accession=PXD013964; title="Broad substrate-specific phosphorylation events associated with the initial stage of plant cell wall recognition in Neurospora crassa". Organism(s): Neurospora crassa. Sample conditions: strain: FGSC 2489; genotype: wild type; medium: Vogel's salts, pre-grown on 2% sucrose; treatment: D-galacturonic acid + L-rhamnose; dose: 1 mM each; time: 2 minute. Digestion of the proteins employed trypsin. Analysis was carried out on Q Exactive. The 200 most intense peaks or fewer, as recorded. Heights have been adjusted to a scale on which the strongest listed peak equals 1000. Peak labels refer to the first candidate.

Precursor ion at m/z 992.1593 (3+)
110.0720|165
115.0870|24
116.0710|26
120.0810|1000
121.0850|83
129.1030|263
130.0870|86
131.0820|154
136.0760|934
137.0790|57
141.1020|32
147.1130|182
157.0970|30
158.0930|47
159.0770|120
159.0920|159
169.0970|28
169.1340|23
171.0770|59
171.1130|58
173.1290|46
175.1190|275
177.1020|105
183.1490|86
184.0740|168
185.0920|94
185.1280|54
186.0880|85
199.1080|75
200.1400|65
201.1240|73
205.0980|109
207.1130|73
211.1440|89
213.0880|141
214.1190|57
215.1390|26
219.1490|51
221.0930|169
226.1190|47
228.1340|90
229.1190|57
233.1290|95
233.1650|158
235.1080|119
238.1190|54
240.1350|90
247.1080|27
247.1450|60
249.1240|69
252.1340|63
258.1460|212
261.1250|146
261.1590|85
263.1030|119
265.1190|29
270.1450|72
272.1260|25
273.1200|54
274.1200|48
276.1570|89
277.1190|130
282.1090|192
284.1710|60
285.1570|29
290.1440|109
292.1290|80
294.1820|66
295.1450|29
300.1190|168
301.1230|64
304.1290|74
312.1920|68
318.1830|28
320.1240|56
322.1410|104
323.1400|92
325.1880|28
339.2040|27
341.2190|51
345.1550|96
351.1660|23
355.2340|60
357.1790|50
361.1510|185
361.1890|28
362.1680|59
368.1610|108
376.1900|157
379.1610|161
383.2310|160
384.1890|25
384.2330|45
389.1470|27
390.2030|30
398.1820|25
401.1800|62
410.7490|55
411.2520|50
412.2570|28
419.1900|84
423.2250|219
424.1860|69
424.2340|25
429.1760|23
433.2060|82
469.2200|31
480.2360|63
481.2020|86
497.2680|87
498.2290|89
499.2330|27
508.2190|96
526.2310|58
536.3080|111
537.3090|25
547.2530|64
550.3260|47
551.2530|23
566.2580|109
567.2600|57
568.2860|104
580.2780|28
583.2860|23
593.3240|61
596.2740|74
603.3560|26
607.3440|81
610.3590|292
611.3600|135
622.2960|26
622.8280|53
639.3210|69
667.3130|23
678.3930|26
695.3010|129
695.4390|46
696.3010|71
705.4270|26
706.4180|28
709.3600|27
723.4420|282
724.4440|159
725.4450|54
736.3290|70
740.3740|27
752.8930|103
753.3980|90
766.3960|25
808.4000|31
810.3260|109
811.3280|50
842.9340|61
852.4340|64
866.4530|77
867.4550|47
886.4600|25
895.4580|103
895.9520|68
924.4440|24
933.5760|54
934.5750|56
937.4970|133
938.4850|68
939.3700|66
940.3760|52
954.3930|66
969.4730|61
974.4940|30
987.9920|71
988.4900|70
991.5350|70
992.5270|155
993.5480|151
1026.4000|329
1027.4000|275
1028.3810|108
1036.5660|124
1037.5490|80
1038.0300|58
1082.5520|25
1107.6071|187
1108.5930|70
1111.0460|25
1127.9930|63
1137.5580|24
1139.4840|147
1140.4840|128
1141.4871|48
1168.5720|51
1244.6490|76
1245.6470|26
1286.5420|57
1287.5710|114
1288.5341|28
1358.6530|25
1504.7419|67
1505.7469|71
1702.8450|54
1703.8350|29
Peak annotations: 110.0720 [imm H] | 120.0810 [imm F] | 121.0850 [imm F 13C] | 129.1030 [y1-H2O] | 130.0870 [y1-NH3] | 131.0820 [a2] | 136.0760 [imm Y] | 137.0790 [imm Y 13C] | 147.1130 [y1] | 159.0770 [b2] | 258.1460 [y2-H2O] | 273.1200 [int(NAS)] | 276.1570 [y2] | 285.1570 [int(VNA)] | 292.1290 [int(AYG)] | 304.1290 [b3-H2O] | 318.1830 [int(GFL)] | 322.1410 [b3] | 351.1660 [a4] | 357.1790 [int(ASPT)] | 361.1510 [b4-H2O] | 361.1890 [int(FVN)] | 362.1680 [int(DFV)] | 368.1610 [int(YGF)] | 379.1610 [b4] | 390.2030 [int(LFE)] | 398.1820 [int(PYH)] | 423.2250 [y3] | 433.2060 [int(GFLD)] | 469.2200 [int(PYHA)] | 499.2330 [int(TPYH)] | 508.2190 [b5-H2O] | 526.2310 [b5] | 536.3080 [y4] | 537.3090 [y4 13C] | 568.2860 [int(PYHAV)] | 607.3440 [y5] | 622.8280 [y12 2+] | 639.3210 [b6] | 678.3930 [y6] | 736.3290 [b7-H2O] | 752.8930 [y14 2+] | 753.3980 [y14 2+ 13C] | 842.9340 [y16-H2O 2+] | 866.4530 [y8] | 867.4550 [y8 13C] | 886.4600 [y17-H2O 2+] | 895.4580 [y17 2+] | 895.9520 [y17 2+ 13C] | 937.4970 [y9] | 987.9920 [y19 2+] | 988.4900 [y19 2+ 13C] | 1036.5660 [y10] | 1037.5490 [y20 2+] | 1107.6071 [y11] | 1168.5720 [y22 2+] | 1244.6490 [y12] | 1245.6470 [y12 13C]
ID: SAYGFLDFVNASPTPYHAVATSAALFEK, 99%
Formula: C139H200N32O41; Error: +0.4 ppm; Residues the ladder does not order: S1-A2, D7-F8, N10-A11, S12-T14, P15-Y16, T21-S22